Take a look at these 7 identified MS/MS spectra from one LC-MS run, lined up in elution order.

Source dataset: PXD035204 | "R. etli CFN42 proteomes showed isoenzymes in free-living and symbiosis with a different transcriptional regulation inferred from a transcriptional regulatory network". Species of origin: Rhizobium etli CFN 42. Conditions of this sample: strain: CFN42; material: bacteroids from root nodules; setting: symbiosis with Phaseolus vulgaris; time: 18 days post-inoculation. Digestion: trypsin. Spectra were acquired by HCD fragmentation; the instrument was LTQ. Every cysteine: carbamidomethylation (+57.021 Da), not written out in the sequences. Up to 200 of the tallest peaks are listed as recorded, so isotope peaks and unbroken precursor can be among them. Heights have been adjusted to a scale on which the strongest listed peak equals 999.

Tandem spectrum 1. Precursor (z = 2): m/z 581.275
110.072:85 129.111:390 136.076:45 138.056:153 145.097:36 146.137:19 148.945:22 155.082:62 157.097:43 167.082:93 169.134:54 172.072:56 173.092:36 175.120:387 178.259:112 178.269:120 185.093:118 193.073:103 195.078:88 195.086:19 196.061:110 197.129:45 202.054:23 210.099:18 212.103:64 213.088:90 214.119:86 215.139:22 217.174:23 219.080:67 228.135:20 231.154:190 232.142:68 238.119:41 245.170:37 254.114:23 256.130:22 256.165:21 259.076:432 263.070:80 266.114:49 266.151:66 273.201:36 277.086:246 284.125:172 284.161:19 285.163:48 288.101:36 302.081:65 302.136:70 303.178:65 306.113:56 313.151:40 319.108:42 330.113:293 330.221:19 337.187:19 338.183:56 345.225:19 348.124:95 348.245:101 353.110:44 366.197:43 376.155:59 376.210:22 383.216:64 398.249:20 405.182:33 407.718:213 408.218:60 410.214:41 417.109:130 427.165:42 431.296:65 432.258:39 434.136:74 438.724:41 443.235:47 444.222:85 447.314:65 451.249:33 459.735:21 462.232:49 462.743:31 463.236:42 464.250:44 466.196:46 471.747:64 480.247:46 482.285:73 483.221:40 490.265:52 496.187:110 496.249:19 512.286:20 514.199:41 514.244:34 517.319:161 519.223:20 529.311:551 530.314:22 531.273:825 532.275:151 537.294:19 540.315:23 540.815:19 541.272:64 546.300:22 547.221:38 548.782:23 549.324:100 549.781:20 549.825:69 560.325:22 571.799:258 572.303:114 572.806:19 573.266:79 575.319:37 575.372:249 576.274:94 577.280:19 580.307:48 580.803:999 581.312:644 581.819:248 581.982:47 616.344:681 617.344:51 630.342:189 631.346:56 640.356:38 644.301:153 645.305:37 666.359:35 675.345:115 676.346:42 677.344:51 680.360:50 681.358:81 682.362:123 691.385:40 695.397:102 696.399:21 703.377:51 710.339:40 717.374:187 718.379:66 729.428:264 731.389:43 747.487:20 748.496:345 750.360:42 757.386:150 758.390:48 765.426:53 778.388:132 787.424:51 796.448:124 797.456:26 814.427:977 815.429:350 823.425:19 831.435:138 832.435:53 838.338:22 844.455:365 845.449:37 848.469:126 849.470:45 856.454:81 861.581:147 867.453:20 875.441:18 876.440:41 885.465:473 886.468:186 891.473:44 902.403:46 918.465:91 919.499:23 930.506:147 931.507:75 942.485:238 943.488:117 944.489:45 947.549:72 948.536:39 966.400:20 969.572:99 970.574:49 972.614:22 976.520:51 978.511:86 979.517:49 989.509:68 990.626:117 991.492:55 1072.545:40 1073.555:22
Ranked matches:
  EM[Oxidation]APSVPMQR (almost certain)
Modifications: oxidation on M2 | Calculated monoisotopic mass: 1160.5318 Da | From protein: Oxidoreductase protein (RHE_CH03884, Q2K3F6) | Protein positions: 208-217
Peak assignments: 814.427: y7, 531.273: y4, 885.465: y8, 259.076: b2-H2O, 175.120: y1, 815.429: y7+i, 330.113: b3-H2O, 277.086: b2, 407.718: y7(2+), 630.342: y5, 717.374: y6, 886.468: y8+i, 284.125: b3-CH4SO, 532.275: y4+i, 348.124: b3, 213.088: b2-CH4SO, 266.151: internal PSV-H2O, 718.379: y6+i, 303.178: y2, 408.218: y7(2+)+i, 631.346: y5+i, 443.235: y8(2+), 427.165: b4-H2O, 514.199: b5-H2O, 238.119: internal APS-H2O, 514.244: y4-NH3, 256.130: internal APS, 867.453: y8-H2O, 284.161: internal PSV
Further peaks fit a co-eluting peptide: GNM[Oxidation]DLSPSGIR/2 at m/z 581.78, with 172.072: b2, 319.108: b3, 345.225: y3, 432.258: y4, 434.136: b4, 529.311: y5, 547.221: b5, 616.344: y6, 729.428: y7, 844.455: y8, 991.492: y9

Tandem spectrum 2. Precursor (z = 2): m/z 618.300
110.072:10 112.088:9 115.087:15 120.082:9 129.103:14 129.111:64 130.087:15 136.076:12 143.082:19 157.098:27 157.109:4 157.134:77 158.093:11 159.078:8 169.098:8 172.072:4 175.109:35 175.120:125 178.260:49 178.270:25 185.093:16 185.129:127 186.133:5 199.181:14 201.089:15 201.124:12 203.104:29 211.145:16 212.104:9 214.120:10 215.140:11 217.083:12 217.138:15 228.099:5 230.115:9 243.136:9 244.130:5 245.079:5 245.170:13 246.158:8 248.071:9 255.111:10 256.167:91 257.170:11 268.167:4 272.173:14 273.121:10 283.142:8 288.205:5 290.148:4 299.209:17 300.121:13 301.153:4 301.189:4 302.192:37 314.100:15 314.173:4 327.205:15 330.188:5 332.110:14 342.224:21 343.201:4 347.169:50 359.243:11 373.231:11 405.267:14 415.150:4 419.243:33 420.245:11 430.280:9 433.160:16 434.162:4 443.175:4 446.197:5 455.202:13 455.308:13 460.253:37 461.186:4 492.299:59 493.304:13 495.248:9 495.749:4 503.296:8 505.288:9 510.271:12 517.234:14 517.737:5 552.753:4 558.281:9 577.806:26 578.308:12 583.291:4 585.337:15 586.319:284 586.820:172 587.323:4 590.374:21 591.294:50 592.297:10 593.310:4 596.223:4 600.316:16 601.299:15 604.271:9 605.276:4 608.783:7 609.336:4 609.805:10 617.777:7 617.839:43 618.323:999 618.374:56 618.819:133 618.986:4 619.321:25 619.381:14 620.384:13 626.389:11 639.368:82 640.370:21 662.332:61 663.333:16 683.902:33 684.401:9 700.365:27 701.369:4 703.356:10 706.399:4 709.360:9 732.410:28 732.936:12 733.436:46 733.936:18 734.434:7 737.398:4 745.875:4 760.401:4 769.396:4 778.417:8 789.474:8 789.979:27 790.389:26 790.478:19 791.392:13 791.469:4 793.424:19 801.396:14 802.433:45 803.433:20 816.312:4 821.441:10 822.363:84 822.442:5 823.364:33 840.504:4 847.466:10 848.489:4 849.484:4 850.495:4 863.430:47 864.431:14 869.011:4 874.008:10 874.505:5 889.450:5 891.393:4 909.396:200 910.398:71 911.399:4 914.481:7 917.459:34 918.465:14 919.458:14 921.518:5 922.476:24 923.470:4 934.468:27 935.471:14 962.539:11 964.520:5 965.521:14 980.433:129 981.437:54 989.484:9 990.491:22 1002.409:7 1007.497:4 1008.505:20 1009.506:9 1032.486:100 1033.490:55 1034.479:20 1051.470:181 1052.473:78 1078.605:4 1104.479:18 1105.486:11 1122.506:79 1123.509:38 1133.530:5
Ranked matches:
  IAAASCAMIGDR (almost certain)
Modifications: only the fixed ones | Calculated monoisotopic mass: 1234.5798 Da | From protein: Hypothetical conserved protein (RHE_CH03207, Q2K5B4) | Protein positions: 557-568
Peak assignments: 909.396: y8, 1051.470: y10, 980.433: y9, 185.129: b2, 175.120: y1, 256.167: b3, 822.363: y7, 1122.506: y11, 1052.473: y10+i, 157.134: a2, 910.398: y8+i, 662.332: y6, 981.437: y9+i, 591.294: y5, 347.169: y3, 1123.509: y11+i, 460.253: y4, 823.364: y7+i, 143.082: internal AA, 299.209: a4, 663.333: y6+i, 327.205: b4, 115.087: internal AA-CO, 517.234: y10-H2O(2+), 455.202: y8(2+), 257.170: b3+i, 158.093: y1-NH3, 273.121: y2-NH3, 214.120: internal AAA, 592.297: y5+i, 112.088: R-NH3 immonium, 230.115: internal AAS, 248.071: internal SC, 212.104: internal AAS-H2O, 159.078: internal AS, 517.737: y10-H2O(2+)+i, 186.133: b2+i, 446.197: y8-H2O(2+), 290.148: y2, 891.393: y8-H2O, 552.753: y11-H2O(2+), 157.109: y1-H2O, 911.399: y8+2i, 301.153: internal AAAS

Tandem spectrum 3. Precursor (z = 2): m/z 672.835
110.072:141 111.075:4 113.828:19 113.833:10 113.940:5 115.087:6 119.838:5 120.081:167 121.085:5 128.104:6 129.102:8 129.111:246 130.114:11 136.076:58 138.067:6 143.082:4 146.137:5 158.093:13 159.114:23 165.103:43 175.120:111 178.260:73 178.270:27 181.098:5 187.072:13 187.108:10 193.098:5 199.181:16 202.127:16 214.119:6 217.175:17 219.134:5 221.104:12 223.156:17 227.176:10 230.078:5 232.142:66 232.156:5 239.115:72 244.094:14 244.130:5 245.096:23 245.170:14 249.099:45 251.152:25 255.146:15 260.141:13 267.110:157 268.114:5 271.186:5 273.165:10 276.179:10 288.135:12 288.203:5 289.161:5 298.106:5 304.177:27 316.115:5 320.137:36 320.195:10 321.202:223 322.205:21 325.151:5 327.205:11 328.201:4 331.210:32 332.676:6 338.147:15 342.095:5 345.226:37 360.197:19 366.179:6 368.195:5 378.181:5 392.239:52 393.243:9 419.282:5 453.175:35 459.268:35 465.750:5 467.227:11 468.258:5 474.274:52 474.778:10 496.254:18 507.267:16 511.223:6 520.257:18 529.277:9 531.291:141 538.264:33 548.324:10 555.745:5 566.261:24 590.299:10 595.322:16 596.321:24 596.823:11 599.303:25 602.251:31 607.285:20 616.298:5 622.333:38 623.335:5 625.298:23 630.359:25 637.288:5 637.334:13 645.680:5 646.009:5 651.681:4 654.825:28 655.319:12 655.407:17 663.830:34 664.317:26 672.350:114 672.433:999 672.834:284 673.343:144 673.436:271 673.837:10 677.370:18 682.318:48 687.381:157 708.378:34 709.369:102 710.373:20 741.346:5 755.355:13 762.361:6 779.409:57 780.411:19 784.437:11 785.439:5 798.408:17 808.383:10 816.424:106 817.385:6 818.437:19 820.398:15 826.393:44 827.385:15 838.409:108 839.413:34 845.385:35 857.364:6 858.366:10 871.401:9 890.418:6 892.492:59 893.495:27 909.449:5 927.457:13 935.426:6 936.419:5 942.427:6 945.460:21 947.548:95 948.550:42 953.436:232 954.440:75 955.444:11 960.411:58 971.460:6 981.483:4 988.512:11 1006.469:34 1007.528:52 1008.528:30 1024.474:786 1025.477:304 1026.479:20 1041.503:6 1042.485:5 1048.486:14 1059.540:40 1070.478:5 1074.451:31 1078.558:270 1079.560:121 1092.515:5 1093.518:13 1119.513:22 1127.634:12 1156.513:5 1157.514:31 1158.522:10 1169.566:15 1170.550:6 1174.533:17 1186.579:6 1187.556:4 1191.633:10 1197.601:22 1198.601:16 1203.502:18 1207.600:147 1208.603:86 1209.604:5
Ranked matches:
  HEADLAAYAVER (almost certain)
Modifications: none | Calculated monoisotopic mass: 1343.6470 Da | From protein: Cysteine desulfurase (RHE_CH02249, Q2K807) | Protein positions: 311-322
Peak assignments: 672.834: precursor(2+), 1078.558: y10, 267.110: b2, 1207.600: y11, 110.072: H immonium, 1079.560: y10+i, 175.120: y1, 1208.603: y11+i, 239.115: a2, 892.492: y8, 136.076: Y immonium, 779.409: y7, 1007.528: y9, 474.274: y4, 249.099: b2-H2O, 320.137: b3-H2O, 453.175: b4, 708.378: y6, 663.830: precursor-H2O(2+), 1008.528: y9+i, 893.495: y8+i, 664.317: precursor-NH3(2+), 566.261: b5, 780.411: y7+i, 338.147: b3, 637.334: y5, 158.093: y1-NH3, 871.401: b8, 1170.550: b11, 1041.503: b10, 316.115: internal EAD, 1209.604: y11+2i, 268.114: b2+i, 298.106: internal EAD-H2O, 111.075: H immonium+i
Further peaks fit a co-eluting peptide: HIDTASGYDNEEGVGEGIR/3 at m/z 673.64, with 251.152: b2, 288.203: y2, 345.226: y3, 366.179: b3, 467.227: b4, 531.291: y5, 538.264: b5, 625.298: b6, 630.359: y6, 682.318: b7, 687.381: y7, 816.424: y8, 845.385: b8, 960.411: b9, 1074.451: b10, 1174.533: y11, 1203.502: b11

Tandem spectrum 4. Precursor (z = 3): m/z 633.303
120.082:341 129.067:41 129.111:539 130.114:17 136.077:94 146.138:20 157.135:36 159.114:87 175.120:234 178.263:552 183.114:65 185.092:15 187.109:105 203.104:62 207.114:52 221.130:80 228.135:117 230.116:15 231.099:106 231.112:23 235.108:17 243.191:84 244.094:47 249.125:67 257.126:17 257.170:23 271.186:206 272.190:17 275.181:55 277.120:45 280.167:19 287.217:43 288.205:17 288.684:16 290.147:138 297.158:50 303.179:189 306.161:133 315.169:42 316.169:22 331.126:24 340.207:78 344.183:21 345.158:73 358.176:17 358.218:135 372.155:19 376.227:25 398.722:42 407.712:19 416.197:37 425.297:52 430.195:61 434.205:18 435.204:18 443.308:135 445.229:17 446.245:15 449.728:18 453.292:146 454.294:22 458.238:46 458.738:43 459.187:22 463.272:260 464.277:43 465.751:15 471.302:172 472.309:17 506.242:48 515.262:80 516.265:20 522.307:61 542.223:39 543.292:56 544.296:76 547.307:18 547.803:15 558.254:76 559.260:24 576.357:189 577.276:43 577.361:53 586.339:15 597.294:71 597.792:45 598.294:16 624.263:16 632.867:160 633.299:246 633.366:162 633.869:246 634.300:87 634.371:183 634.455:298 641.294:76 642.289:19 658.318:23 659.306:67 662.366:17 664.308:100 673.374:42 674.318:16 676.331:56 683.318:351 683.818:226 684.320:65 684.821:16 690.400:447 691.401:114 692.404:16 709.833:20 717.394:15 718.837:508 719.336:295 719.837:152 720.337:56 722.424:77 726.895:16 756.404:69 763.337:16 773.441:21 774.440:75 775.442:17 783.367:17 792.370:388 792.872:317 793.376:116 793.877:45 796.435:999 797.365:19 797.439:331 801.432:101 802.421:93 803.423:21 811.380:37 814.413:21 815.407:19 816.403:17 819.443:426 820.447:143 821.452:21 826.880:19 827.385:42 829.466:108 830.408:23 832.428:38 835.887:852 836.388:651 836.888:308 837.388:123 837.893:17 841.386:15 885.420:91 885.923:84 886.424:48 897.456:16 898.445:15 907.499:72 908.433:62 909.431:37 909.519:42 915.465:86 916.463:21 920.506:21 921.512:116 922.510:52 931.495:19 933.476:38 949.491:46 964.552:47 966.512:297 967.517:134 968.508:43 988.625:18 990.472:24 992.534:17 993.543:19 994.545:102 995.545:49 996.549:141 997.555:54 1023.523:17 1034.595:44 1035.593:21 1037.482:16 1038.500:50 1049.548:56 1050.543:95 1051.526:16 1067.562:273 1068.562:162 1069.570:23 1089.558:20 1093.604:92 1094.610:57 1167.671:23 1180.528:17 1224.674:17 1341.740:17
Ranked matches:
  GAVSFAGDREPFSAAEMR (almost certain)
Modifications: none | Calculated monoisotopic mass: 1896.8788 Da | From protein: Probable transcriptional regulator protein, LuxR family (RHE_CH00857, Q2KBW8) | Protein positions: 143-160
Peak assignments: 835.887: y15(2+), 836.388: y15(2+)+i, 718.837: y13(2+), 792.370: y14(2+), 683.318: y12(2+), 120.082: F immonium, 792.872: y14(2+)+i, 836.888: y15(2+)+2i, 719.336: y13(2+)+i, 633.299: precursor(3+), 175.120: y1, 683.818: y12(2+)+i, 719.837: y13(2+)+2i, 306.161: y2, 837.388: y15(2+)+3i, 228.135: b3, 793.376: y14(2+)+2i, 664.308: y6, 885.420: y16(2+), 885.923: y16(2+)+i, 515.262: b6-H2O, 597.294: y10(2+), 684.320: y12(2+)+2i, 908.433: y8, 720.337: y13(2+)+3i, 297.158: b4-H2O, 506.242: y4, 886.424: y16(2+)+2i, 244.094: internal AGD, 793.877: y14(2+)+3i, 597.792: y10(2+)+i, 577.276: y5, 315.169: b4, 129.067: b2, 811.380: y7, 909.431: y8+i, 990.472: b10, 709.833: y13-H2O(2+), 516.265: b6-H2O+i, 826.880: y15-H2O(2+), 783.367: y14-H2O(2+), 1037.482: y9, 674.318: y12-H2O(2+), 598.294: y10(2+)+2i, 684.821: y12(2+)+3i, 230.116: internal SAA

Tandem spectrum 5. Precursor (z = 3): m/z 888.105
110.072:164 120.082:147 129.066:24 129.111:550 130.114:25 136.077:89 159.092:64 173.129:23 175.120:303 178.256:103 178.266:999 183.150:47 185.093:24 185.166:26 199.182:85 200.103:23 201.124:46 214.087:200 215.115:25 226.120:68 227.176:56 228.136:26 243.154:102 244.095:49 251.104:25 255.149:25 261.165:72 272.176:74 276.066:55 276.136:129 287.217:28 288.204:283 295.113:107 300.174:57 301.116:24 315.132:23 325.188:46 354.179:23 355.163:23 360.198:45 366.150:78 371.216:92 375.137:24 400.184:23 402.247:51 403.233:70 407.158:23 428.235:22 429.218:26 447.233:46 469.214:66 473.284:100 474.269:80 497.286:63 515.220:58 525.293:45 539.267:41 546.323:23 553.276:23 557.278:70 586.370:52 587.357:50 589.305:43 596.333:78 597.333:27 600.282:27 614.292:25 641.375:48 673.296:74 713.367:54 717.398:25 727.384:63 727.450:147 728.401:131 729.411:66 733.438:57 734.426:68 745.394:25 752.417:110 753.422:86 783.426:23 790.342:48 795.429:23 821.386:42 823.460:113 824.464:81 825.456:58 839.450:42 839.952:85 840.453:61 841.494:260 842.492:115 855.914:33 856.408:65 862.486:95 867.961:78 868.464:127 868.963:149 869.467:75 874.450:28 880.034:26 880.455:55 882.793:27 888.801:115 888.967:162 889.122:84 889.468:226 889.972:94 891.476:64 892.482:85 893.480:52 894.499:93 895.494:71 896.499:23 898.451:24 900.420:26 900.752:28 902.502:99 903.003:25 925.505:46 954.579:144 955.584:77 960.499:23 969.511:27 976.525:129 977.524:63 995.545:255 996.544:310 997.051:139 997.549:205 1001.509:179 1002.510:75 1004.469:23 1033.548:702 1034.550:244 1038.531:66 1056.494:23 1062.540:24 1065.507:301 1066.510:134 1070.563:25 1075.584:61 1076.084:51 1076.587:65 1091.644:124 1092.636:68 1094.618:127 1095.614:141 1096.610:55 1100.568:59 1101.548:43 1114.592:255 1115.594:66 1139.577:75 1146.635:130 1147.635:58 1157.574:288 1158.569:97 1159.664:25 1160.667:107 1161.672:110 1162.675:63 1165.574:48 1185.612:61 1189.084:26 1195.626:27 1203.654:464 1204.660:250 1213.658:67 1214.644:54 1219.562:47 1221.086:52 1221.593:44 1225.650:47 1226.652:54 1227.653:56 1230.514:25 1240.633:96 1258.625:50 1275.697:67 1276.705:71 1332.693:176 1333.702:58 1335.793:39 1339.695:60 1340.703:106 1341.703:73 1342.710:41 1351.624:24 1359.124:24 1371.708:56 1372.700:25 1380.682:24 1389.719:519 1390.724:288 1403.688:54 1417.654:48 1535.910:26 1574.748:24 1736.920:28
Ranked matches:
  FM[Oxidation]ACTTSIGPGALNMVTAAGVAHVNR (highly likely)
Modifications: oxidation on M2 | Calculated monoisotopic mass: 2661.2825 Da | From protein: Myo-inositol catabolism, acetolactate synthase protein (iolD, Q2KAI9) | Protein positions: 85-110
Peak assignments: 996.544: y10+i, 175.120: y1, 995.545: y10, 997.549: y10+2i, 110.072: H immonium, 868.963: y18(2+)+2i, 120.082: F immonium, 1095.614: y11+i, 1094.618: y11, 868.464: y18(2+)+i, 823.460: y8, 752.417: y7, 295.113: b2, 894.499: y9, 753.422: y7+i, 839.952: y17(2+)+i, 824.464: y8+i, 596.333: y5, 867.961: y18(2+), 366.150: b3, 869.467: y18(2+)+3i, 895.494: y9+i, 840.453: y17(2+)+2i, 1339.695: y13, 1227.653: y12+2i, 1096.610: y11+2i, 1226.652: y12+i, 1225.650: y12, 525.293: y4, 839.450: y17(2+), 597.333: y5+i, 896.499: y9+2i

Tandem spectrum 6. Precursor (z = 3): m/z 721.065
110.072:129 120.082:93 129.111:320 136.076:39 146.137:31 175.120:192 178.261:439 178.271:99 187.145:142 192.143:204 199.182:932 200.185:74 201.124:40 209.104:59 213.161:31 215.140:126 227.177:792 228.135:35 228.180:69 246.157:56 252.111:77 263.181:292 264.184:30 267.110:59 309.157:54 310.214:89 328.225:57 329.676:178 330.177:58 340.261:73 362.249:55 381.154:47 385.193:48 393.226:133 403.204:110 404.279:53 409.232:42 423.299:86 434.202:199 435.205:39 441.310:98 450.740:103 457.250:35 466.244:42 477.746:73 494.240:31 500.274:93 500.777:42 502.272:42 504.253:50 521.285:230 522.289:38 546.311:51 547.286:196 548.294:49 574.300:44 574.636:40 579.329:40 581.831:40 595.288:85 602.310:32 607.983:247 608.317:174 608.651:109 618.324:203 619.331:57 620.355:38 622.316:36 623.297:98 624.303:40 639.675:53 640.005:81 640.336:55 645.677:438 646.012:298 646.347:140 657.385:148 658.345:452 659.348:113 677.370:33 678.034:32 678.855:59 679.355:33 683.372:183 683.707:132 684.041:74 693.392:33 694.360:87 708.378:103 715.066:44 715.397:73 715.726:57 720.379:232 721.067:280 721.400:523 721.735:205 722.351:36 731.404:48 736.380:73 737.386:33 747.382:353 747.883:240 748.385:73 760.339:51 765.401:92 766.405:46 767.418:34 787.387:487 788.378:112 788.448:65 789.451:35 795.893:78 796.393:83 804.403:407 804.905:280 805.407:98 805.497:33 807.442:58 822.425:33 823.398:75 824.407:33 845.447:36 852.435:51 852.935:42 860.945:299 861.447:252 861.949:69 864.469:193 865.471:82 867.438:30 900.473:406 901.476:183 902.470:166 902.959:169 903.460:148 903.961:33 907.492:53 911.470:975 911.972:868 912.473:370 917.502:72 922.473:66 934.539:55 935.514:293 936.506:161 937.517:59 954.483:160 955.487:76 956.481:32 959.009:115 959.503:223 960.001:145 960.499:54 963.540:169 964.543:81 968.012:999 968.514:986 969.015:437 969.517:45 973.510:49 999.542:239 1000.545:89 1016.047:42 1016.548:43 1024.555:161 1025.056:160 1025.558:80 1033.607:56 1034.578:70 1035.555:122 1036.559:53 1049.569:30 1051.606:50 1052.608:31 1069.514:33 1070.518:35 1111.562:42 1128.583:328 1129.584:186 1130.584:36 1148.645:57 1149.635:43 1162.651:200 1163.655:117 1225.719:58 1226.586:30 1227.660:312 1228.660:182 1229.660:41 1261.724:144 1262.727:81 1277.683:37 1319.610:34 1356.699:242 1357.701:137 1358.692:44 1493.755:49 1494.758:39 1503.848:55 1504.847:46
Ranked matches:
  LLITLNHEVEVLEHQFAR (almost certain)
Modifications: none | Calculated monoisotopic mass: 2160.1691 Da | From protein: Soluble pyridine nucleotide transhydrogenase (RHE_CH01846, Q2K948) | Protein positions: 98-115
Peak assignments: 968.012: y16(2+), 968.514: y16(2+)+i, 911.470: y15(2+), 199.182: a2, 911.972: y15(2+)+i, 227.177: b2, 721.400: precursor(3+)+i, 787.387: y6, 658.345: y5, 645.677: y16(3+), 969.015: y16(2+)+2i, 804.403: y13(2+), 900.473: y7, 912.473: y15(2+)+2i, 747.382: y12(2+), 1128.583: y9, 1227.660: y10, 860.945: y14(2+), 646.012: y16(3+)+i, 721.067: precursor(3+), 804.905: y13(2+)+i, 861.447: y14(2+)+i, 607.983: y15(3+), 1356.699: y11, 747.883: y12(2+)+i, 999.542: y8, 521.285: y4, 959.503: y16-NH3(2+), 721.735: precursor(3+)+2i, 1162.651: b10, 175.120: y1, 1129.584: y9+i, 901.476: y7+i, 683.372: y17(3+), 1228.660: y10+i, 329.676: y5(2+), 608.317: y15(3+)+i, 902.959: y15-NH3(2+), 1024.555: y17(2+), 1025.056: y17(2+)+i, 903.460: y15-NH3(2+)+i, 960.001: y16-NH3(2+)+i, 1261.724: b11, 187.145: internal IT-CO, 646.347: y16(3+)+2i, 1357.701: y11+i, 393.226: y3, 683.707: y17(3+)+i, 110.072: H immonium, 215.140: internal IT, 1163.655: b10+i, 959.009: y16-H2O(2+), 659.348: y5+i, 608.651: y15(3+)+2i, 450.740: y7(2+), 441.310: b4, 805.407: y13(2+)+2i, 500.274: y8(2+), 120.082: F immonium, 310.214: internal LIT-H2O, 1000.545: y8+i, 423.299: b4-H2O, 796.393: y13-NH3(2+)+i, 1262.727: b11+i, 1025.558: y17(2+)+2i, 795.893: y13-NH3(2+), 252.111: internal NH, 200.185: a2+i, 684.041: y17(3+)+2i, 340.261: b3, 748.385: y12(2+)+2i, 715.397: precursor-NH3(3+), 228.180: b2+i, 861.949: y14(2+)+2i, 678.855: y11(2+), 267.110: internal HE, 330.177: y5(2+)+i, 715.726: precursor-NH3(3+)+i, 328.225: internal LIT, 246.157: y2, 1033.607: b9, 934.539: b8, 1503.848: b13, 960.499: y16-NH3(2+)+2i, 852.435: y14-NH3(2+), 1493.755: y12, 385.193: y6-H2O(2+), 381.154: internal NHE, 1504.847: b13+i, 969.517: y16(2+)+3i, 1358.692: y11+2i, 715.066: precursor-H2O(3+), 1016.548: y17-NH3(2+)+i, 466.244: internal TLNH, 852.935: y14-NH3(2+)+i, 500.777: y8(2+)+i, 1111.562: y9-NH3, 1016.047: y17-NH3(2+), 1229.660: y10+2i, 581.831: b10(2+), 1494.758: y12+i, 522.289: y4+i, 1130.584: y9+2i, 228.135: internal LN, 679.355: y11(2+)+i, 903.961: y15-NH3(2+)+2i, 805.497: b7, 213.161: internal VL, 494.240: internal LNHE

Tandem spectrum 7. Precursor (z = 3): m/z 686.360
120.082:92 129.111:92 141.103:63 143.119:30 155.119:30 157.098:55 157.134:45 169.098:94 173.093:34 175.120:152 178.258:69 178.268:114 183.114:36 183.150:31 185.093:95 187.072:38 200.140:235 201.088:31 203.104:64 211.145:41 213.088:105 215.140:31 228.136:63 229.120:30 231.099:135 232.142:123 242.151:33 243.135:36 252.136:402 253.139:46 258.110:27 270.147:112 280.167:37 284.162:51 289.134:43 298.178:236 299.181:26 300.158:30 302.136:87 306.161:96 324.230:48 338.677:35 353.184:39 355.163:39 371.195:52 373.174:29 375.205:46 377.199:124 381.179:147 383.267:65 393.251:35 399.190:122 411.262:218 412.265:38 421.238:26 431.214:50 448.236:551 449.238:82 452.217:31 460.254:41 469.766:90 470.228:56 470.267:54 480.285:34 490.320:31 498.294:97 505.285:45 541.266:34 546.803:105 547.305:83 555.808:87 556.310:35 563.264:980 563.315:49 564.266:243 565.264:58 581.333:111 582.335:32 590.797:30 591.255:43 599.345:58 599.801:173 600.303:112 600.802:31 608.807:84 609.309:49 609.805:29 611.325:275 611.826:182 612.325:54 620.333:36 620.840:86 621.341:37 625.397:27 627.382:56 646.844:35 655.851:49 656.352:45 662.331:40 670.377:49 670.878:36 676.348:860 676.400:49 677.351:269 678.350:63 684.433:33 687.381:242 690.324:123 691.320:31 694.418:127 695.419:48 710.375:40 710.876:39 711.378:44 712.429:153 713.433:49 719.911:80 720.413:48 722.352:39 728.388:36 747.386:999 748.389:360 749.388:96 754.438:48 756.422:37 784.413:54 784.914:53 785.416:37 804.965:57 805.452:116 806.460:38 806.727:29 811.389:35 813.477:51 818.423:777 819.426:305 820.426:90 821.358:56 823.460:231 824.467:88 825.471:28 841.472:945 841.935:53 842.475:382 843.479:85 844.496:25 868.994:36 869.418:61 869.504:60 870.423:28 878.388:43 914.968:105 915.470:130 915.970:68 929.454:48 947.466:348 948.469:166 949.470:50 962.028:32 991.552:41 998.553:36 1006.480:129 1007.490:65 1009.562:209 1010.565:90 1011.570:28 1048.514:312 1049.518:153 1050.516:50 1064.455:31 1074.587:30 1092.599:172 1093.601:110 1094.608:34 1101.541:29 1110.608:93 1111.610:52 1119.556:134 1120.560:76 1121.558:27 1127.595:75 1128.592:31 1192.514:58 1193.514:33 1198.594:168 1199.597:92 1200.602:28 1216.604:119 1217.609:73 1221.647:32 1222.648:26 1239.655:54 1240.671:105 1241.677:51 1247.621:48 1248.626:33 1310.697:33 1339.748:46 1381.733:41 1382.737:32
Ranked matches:
  SPLLSTLEPATEAAIDAAMR (highly likely)
Modifications: none | Calculated monoisotopic mass: 2056.0511 Da | From protein: 4-hydroxy-tetrahydrodipicolinate synthase (dapAch2, Q2KAF2) | Protein positions: 269-288
Peak assignments: 747.386: y7, 563.264: y5, 841.472: b8, 676.348: y6, 818.423: y8, 448.236: y4, 252.136: internal PAT-H2O, 842.475: b8+i, 748.389: y7+i, 947.466: y9, 1048.514: y10, 819.426: y8+i, 677.351: y6+i, 564.266: y5+i, 298.178: b3, 823.460: b8-H2O, 411.262: b4, 1009.562: b10, 599.801: y12-H2O(2+), 1092.599: b11-H2O, 1198.594: y12-H2O, 948.469: y9+i, 1049.518: y10+i, 712.429: b7, 175.120: y1, 231.099: internal TE, 1119.556: y11, 694.418: b7-H2O, 377.199: y3, 399.190: internal EPAT, 1216.604: y12, 270.147: internal PAT, 600.303: y12-H2O(2+)+i, 581.333: b6-H2O, 1093.601: b11-H2O+i, 213.088: internal TE-H2O, 498.294: b5, 306.161: y2, 749.388: y7+2i, 185.093: b2, 169.098: internal PA, 1110.608: b11, 1199.597: y12-H2O+i, 1010.565: b10+i, 820.426: y8+2i, 824.467: b8-H2O+i, 302.136: internal ATE, 843.479: b8+2i, 608.807: y12(2+), 449.238: y4+i, 1120.560: y11+i, 1217.609: y12+i, 383.267: a4, 203.104: internal TE-CO, 678.350: y6+2i, 141.103: internal PA-CO, 599.345: b6, 565.264: y5+2i, 470.228: internal PATEA, 157.098: a2, 1239.655: b12, 371.195: internal AAID, 1111.610: b11+i, 813.477: a8, 1050.516: y10+2i, 431.214: internal STLE, 949.470: y9+2i, 713.433: b7+i, 609.309: y12(2+)+i, 324.230: internal PLL, 695.419: b7-H2O+i, 929.454: y9-H2O, 253.139: internal PAT-H2O+i, 289.134: y2-NH3, 991.552: b10-H2O, 211.145: internal PL, 1381.733: b14, 412.265: b4+i, 187.072: internal DA, 280.167: b3-H2O, 243.135: internal LE, 338.677: y6(2+), 393.251: b4-H2O, 480.285: b5-H2O, 1094.608: b11-H2O+2i, 541.266: internal PATEAA, 173.093: internal AT, 684.433: a7, 1310.697: b13, 1382.737: b14+i, 1221.647: b12-H2O, 582.335: b6-H2O+i, 600.802: y12-H2O(2+)+2i, 183.150: internal PL-CO, 215.140: internal TL, 201.088: internal EA, 229.120: internal ID, 300.158: internal AID, 373.174: internal ATEA, 609.805: y12(2+)+2i, 1101.541: y11-H2O, 825.471: b8-H2O+2i, 1200.602: y12-H2O+2i, 1011.570: b10+2i, 1121.558: y11+2i, 625.397: internal PLLSTL, 258.110: internal DAA, 299.181: b3+i, 1222.648: b12-H2O+i